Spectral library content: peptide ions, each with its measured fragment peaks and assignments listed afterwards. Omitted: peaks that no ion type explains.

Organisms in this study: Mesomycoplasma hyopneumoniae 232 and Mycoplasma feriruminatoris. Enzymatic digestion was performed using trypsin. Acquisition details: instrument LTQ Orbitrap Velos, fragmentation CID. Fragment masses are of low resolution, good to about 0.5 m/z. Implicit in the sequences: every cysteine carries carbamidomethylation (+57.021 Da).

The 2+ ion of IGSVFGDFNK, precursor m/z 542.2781
• 171.1 → 0.043 [b(2)+]
• 240.1 → 0.086 [b(3)-H2O+]
• 258.2 → 0.061 [b(3)+]
• 329.2 → 0.076 [a(4)+]
• 339.2 → 0.148 [b(4)-H2O+]
• 357.3 → 0.042 [b(4)+]
• 364.3 → 0.062 [y(6)++]
• 408.2 → 0.089 [y(3)+]
• 448.3 → 0.480 [y(8)-H2O++]
• 486.2 → 0.124 [b(5)-H2O+ or y(9)++]
• 504.3 → 0.075 [b(5)+]
• 562.2 → 0.241 [y(5)-H2O+]
• 580.3 → 0.583 [y(5)+]
• 581.2 → 0.122 [y(5)+ 13C]
• 710.4 → 0.048 [y(6)-NH3+]
• 727.3 → 1.000 [y(6)+]
• 728.3 → 0.265 [y(6)+ 13C]
• 826.4 → 0.125 [y(7)+]
• 827.5 → 0.039 [y(7)+ 13C]
• 913.5 → 0.211 [y(8)+]
• 914.5 → 0.055 [y(8)+ 13C]
• 937.5 → 0.059 [b(9)+]
• 938.4 → 0.038 [b(9)+ 13C]
• 970.6 → 0.192 [y(9)+]
• 971.5 → 0.076 [y(9)+ 13C]
Confidence: firm

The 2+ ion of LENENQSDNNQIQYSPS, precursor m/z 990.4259
• 290.1 → 0.088 [y(3)+]
• 486.2 → 0.105 [b(4)+]
• 581.3 → 0.456 [y(5)+]
• 711.4 → 0.166 [b(6)-NH3+]
• 728.5 → 0.249 [b(6)+]
• 729.4 → 0.114 [b(6)+ 13C]
• 815.5 → 0.190 [b(7)+]
• 930.4 → 0.208 [b(8)+]
• 936.6 → 0.217 [y(8)+]
• 1032.5 → 0.136 [y(9)-H2O+]
• 1050.5 → 0.253 [y(9)+]
• 1051.5 → 0.096 [y(9)+ 13C]
• 1165.7 → 0.133 [y(10)+]
• 1252.5 → 0.348 [y(11)+]
• 1253.7 → 0.177 [y(11)+ 13C]
• 1269.6 → 0.082 [b(11)-NH3+]
• 1286.6 → 0.151 [b(11)+]
• 1287.6 → 0.086 [b(11)+ 13C]
• 1380.6 → 0.079 [y(12)+]
• 1382.7 → 0.253 [b(12)-NH3+]
• 1383.6 → 0.127 [b(12)-NH3+ 13C]
• 1399.7 → 0.516 [b(12)+]
• 1400.8 → 0.333 [b(12)+ 13C]
• 1494.7 → 0.209 [y(13)+]
• 1510.7 → 0.111 [b(13)-NH3+]
• 1527.8 → 0.368 [b(13)+]
• 1528.8 → 0.186 [b(13)+ 13C]
• 1690.8 → 0.745 [b(14)+]
• 1691.8 → 0.616 [b(14)+ 13C]
• 1777.8 → 1.000 [b(15)+]
• 1778.9 → 0.696 [b(15)+ 13C]
Confidence: good

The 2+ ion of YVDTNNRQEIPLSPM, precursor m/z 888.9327
• 334.2 → 0.082 [y(3)+]
• 526.4 → 0.044 [y(5)-H2O+]
• 544.3 → 0.468 [y(5)+]
• 545.3 → 0.101 [y(5)+ 13C]
• 657.5 → 0.034 [y(6)+]
• 700.6 → 0.023 [y(12)++]
• 766.2 → 0.176 [b(13)++]
• 768.6 → 0.024 [y(7)-H2O+]
• 1120.5 → 0.052 [b(9)+]
• 1121.6 → 0.033 [b(9)+ 13C]
• 1215.6 → 0.014 [b(10)-H2O+]
• 1216.7 → 0.031 [b(10)-NH3+]
• 1217.7 → 0.014 [b(10)-NH3+ 13C]
• 1233.6 → 1.000 [b(10)+]
• 1234.6 → 0.533 [b(10)+ 13C]
• 1443.8 → 0.094 [b(12)+]
• 1444.8 → 0.065 [b(12)+ 13C]
• 1513.8 → 0.021 [b(13)-NH3+]
• 1530.8 → 0.199 [b(13)+]
• 1531.8 → 0.135 [b(13)+ 13C]
Confidence: firm

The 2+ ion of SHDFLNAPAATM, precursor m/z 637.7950
• 225.1 → 0.037 [b(2)+]
• 251.1 → 0.144 [y(2)+]
• 304.2 → 0.082 [y(3)-H2O+]
• 472.3 → 0.243 [y(5)-H2O+]
• 487.3 → 0.063 [b(4)+]
• 490.3 → 0.800 [y(5)+]
• 491.3 → 0.061 [y(5)+ 13C]
• 512.8 → 0.107 [b(10)++]
• 543.3 → 0.078 [y(6)-H2O+]
• 561.3 → 0.259 [y(6)+]
• 562.5 → 0.040 [y(6)+ 13C]
• 563.4 → 0.685 [b(11)++]
• 600.3 → 0.172 [b(5)+]
• 601.4 → 0.051 [b(5)+ 13C]
• 675.4 → 0.070 [y(7)+]
• 676.4 → 0.032 [y(7)+ 13C]
• 697.4 → 0.050 [b(6)-NH3+]
• 714.4 → 0.326 [b(6)+]
• 715.5 → 0.057 [b(6)+ 13C]
• 767.4 → 0.062 [b(7)-H2O+]
• 768.5 → 0.140 [b(7)-NH3+]
• 785.4 → 1.000 [b(7)+]
• 786.4 → 0.182 [b(7)+ 13C]
• 882.5 → 0.039 [b(8)+]
• 953.5 → 0.244 [b(9)+]
• 954.6 → 0.037 [b(9)+ 13C]
• 1024.6 → 0.506 [b(10)+]
• 1025.6 → 0.108 [b(10)+ 13C]
• 1032.5 → 0.071 [y(10)-H2O+]
• 1125.6 → 0.090 [b(11)+]
• 1126.8 → 0.036 [b(11)+ 13C]
Confidence: firm